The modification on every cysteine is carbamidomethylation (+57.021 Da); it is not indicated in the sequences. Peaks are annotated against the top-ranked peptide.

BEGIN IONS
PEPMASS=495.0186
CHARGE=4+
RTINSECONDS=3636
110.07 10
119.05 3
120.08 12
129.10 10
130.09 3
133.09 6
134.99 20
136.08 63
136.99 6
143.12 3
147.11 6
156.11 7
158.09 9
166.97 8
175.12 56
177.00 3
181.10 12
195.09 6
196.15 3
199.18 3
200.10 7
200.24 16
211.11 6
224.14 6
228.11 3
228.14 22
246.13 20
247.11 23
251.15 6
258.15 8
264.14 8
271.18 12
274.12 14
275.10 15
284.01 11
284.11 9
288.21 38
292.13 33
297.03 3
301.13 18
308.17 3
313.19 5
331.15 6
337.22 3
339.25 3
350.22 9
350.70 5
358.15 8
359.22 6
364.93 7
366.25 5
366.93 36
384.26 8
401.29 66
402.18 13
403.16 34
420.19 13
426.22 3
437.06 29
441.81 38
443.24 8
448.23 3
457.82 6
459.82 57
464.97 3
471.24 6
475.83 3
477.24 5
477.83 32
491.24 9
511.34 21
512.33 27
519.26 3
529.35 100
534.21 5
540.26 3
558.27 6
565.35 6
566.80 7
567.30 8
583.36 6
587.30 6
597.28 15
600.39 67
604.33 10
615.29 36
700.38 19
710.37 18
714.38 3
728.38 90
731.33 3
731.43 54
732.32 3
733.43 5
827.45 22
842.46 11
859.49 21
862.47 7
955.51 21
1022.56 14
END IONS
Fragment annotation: 175.12: y1; 288.21: y2; 401.29: y3; 529.35: y4; 600.39: y5; 731.43: y6; 859.49: y7; 1022.56: y8; 301.13: b2; 358.15: b3; 471.24: b4; 558.27: b5; 615.29: b6; 728.38: b7; 827.45: b8; 955.51: b9; 158.09: y1-NH3; 271.18: y2-NH3; 384.26: y3-NH3; 511.34: y4-H2O; 512.33: y4-NH3; 583.36: y5-NH3; 842.46: y7-NH3; 540.26: b5-H2O; 597.28: b6-H2O; 710.37: b7-H2O; 443.24: a4; 587.30: a6; 700.38: a7; 195.09: int HG; 200.10: int AQ; 228.14: int VQ; 258.15: int GLS; 264.14: int QY-CO; 292.13: int QY; 308.17: int HGL; 313.19: int AQL; 331.15: int QMA; 420.19: int QYQ; 519.26: int VQYQ; 110.07: imm(H); 136.08: imm(Y)
Best hit: YHGLSGLVQYQMAQLLR
Probability correct: 99%
Mods: none
Chemical formula: C89H141N25O24S
Calculated mass: 1976.0302 Da
Explained intensity: 62%
Cleavages seen: 15 of 16
Protein match: 1-aminocyclopropane-1-carboxylate synthase-like protein 1 (ACCS, Q96QU6)
Residues: 352-368
Taxon: Homo sapiens
Measured neutral mass: 1976.045 Da
Residues whose order the peaks leave open: Y1-H2

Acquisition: Organism of origin: Homo sapiens. Cleavage enzyme: trypsin. Which fragmentation method? HCD.